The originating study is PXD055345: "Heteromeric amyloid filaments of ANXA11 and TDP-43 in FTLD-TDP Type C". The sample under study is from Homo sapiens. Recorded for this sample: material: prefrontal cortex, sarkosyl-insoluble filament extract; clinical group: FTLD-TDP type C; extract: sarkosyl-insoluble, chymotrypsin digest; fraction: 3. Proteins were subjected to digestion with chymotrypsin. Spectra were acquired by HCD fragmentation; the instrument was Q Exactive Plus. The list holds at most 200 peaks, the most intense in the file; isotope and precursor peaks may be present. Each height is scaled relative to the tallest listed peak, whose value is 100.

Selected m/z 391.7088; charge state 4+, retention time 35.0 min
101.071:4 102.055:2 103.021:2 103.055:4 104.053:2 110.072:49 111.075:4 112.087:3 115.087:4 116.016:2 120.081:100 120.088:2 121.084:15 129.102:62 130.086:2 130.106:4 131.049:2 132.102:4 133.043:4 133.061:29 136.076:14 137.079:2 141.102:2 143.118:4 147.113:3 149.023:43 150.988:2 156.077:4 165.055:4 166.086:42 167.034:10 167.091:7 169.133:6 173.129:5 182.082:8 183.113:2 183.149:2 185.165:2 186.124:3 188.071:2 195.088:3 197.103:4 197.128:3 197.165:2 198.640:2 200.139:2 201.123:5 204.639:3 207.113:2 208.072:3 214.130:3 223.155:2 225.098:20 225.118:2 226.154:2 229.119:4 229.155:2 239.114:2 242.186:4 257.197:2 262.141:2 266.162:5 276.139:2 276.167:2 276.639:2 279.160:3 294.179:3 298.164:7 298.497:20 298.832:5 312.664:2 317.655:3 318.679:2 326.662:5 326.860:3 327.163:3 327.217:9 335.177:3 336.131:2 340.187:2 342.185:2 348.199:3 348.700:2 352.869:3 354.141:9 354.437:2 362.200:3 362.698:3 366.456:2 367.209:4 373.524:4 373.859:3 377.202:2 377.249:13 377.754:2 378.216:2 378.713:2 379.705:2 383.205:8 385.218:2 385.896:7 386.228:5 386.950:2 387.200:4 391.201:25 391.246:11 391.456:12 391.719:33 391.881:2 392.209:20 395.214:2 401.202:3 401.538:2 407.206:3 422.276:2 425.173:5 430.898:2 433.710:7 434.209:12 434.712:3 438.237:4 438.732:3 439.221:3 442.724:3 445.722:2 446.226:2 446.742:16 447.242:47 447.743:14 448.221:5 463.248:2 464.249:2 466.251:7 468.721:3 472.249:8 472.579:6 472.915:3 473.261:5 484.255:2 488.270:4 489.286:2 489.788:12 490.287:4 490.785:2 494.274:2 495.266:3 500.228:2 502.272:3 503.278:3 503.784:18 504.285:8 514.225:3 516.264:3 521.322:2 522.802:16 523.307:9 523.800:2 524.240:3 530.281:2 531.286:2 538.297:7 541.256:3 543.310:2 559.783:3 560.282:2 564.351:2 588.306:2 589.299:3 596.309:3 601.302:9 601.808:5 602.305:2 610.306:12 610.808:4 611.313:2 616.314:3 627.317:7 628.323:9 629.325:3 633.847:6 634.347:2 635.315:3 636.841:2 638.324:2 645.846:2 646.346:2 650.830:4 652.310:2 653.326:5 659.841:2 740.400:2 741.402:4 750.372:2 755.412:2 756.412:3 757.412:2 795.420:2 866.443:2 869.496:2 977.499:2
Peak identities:
ion	m/z
y1 +N	133.061
y12³⁺	447.242
b2 +SH	225.098
b3 +E	354.141
b4 +A	425.173
b5 +V	524.240
b7²⁺ +KT	377.202
b8²⁺ +H	445.722
b9²⁺ +I	502.272
b10²⁺ +D	559.783
b10³⁺	373.524
b11²⁺ +T	610.306
b11³⁺	407.206
b12²⁺ +V	659.841
y2-NH3	229.119
b3-H2O	336.131
b6-NH3	635.315
b11-H2O²⁺	601.302
b12-H2O²⁺	650.830
a2	197.103
internal KTH	367.209
imm(E)	102.055
imm(H)	110.072
imm(H) iso1	111.075
b10³⁺ iso1	373.859
b8²⁺ iso1	446.226
b10²⁺ iso1	560.282
b11-H2O²⁺ iso1	601.808
b11-H2O²⁺ iso2	602.305
b11²⁺ iso1	610.808
b11²⁺ iso2	611.313
Top candidate: SHEAVKTHIDTVIN
Estimated confidence: very high, 99%
Error: +0.5 ppm
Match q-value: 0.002
From protein: AP-2 complex subunit alpha-1 (AP2A1, O95782)
Position in protein: 362-375
Taxon: Homo sapiens
Precursor neutral mass: 1562.806 Da
Cleavage: one end was not made by the enzyme